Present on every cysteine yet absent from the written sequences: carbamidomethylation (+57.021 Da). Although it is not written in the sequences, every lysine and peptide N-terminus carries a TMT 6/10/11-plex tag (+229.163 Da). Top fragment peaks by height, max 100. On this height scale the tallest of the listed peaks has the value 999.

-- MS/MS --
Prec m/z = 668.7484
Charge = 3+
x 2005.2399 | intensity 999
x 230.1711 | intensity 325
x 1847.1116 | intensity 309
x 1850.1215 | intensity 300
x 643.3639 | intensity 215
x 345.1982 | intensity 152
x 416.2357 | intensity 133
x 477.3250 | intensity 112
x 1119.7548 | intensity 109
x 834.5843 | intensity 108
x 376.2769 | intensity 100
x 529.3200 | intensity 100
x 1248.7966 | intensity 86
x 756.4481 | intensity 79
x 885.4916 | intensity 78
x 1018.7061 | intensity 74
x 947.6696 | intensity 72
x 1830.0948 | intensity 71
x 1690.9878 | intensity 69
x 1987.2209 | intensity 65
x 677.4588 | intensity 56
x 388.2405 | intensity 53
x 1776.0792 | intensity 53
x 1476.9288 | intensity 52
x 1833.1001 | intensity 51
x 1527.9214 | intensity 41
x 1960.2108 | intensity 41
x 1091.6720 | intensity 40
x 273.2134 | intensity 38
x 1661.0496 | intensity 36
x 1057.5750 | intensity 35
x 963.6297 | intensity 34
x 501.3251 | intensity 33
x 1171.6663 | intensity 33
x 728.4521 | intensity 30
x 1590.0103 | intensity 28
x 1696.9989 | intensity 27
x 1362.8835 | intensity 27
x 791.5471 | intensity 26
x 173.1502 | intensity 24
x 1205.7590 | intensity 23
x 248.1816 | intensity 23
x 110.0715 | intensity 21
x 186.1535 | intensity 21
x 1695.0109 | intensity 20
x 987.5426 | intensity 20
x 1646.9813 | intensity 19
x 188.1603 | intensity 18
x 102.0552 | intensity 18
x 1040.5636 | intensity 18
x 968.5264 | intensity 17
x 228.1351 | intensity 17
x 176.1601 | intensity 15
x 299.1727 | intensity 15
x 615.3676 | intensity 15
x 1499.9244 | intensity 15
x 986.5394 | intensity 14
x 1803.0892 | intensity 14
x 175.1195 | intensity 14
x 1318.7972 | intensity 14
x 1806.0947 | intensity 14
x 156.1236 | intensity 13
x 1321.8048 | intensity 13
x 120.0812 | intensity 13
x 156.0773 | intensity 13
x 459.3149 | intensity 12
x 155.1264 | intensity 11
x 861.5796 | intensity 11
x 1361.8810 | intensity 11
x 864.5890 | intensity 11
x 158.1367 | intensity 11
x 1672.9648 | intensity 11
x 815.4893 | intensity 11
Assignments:
376.2769,y(1)
477.3250,y(2)
834.5843,y(3)
947.6696,y(4)
1018.7061,y(5)
1119.7548,y(6)
1248.7966,y(7)
1361.8810,y(8)
345.1982,b(1)
416.2357,b(2)
529.3200,b(3)
643.3639,b(4)
756.4481,b(5)
885.4916,b(6)
986.5394,b(7)
1057.5750,b(8)
1527.9214,b(10)
459.3149,y(2)-H2O
968.5264,b(7)-H2O
388.2405,a(2)
501.3251,a(3)
615.3676,a(4)
728.4521,a(5)
1499.9244,a(10)
299.1727,internal-ALN
102.0552,Imm-E
230.1711,intact tag
Best match: DALNIETAIKTK [99%]
Modified residues: only the fixed ones
Calculated mass: 2003.2235 Da
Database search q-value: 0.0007
Precursor neutral mass: 2003.223 Da

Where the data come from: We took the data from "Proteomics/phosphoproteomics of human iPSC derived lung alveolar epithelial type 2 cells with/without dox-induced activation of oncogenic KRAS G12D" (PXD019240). The sample analysed here came from Homo sapiens. Recorded for this sample: strain: iPSC line with NKX2-1 GFP and SFTPC tdTomato reporters; material: iPSC-derived alveolar epithelial type 2 cells; genotype: doxycycline-inducible KRAS G12D in AAVS1; extract: whole proteome; tmt mix: doxycycline vs vehicle. Proteins were digested with trypsin. Spectra from Q Exactive HF-X. Fragment peaks have been charge-reduced to 1+ wherever their charge could be determined.